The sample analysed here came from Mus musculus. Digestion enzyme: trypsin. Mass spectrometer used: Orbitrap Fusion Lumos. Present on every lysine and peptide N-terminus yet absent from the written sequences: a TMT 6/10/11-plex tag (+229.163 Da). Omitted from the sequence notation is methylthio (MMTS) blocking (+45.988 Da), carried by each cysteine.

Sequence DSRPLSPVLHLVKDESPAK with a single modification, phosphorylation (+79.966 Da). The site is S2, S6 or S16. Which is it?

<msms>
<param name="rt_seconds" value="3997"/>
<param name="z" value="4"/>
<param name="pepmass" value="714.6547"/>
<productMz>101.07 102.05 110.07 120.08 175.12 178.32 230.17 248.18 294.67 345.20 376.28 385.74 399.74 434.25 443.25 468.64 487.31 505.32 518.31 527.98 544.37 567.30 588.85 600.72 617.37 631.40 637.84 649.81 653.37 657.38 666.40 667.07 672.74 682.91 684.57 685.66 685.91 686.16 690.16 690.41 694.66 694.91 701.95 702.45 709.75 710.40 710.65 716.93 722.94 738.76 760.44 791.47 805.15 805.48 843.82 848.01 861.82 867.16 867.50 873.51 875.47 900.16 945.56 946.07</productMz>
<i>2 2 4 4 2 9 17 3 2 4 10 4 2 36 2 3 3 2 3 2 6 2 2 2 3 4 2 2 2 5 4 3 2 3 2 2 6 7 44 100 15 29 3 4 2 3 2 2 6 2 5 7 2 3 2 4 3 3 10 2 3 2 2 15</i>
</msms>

b3++ at 294.67 and b5++ at 399.74 will fit S6 but will not fit S2. Ion(s) y9++ at 722.94, y10++ at 791.47 and y13++ at 946.07: match for S6, no match for S16. DSRPLS[Phospho]PVLHLVKDESPAK, modified at S6.

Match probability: 99%
Identified fragments: 376.28 -> y1+, 544.37 -> y3+, 631.40 -> y4+, 760.44 -> y5+, 875.47 -> y6+, 666.40 -> y8++, 722.94 -> y9++, 791.47 -> y10++, 527.98 -> y10+++, 848.01 -> y11++, 946.07 -> y13++, 345.20 -> b1+, 294.67 -> b3++, 399.74 -> b5++, 637.84 -> b9++, 434.25 -> b6-H3PO4++, 588.85 -> b9-H3PO4++, 657.38 -> b10-H3PO4++, 690.16 -> precursor-H3PO4++++, 710.40 -> precursor-NH3++++, 102.05 -> imm(E), 110.07 -> imm(H), 230.17 -> whole tag, 690.41 -> precursor-H3PO4++++ M+1, 710.65 -> precursor-NH3++++ M+1